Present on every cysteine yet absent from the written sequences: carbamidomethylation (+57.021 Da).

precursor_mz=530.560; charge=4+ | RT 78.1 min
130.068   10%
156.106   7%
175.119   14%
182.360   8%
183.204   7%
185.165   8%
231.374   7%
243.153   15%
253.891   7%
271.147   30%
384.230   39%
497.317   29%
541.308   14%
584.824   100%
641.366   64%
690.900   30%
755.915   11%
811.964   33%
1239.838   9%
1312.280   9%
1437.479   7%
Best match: [+26.0157]-LMLLLEVISGERLPKPER
How sure: tentative, 40%
Next best: none close
Observed mass: 2118.211 Da
Identified fragments:
175.119,y1
243.153,a2
271.147,b2
384.230,b3
497.317,b4
541.308,y9++
584.824,y10++
641.366,y11++
690.900,b12++
811.964,y14++

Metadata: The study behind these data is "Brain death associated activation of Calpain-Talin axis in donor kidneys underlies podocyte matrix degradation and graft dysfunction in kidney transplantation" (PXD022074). The sample was sourced from Homo sapiens. The sample: run type: fraction series; material: kidney cortex biopsy, pooled; fraction: gel slice 07. Proteins were subjected to digestion with trypsin. Acquisition was done on Q Exactive HF.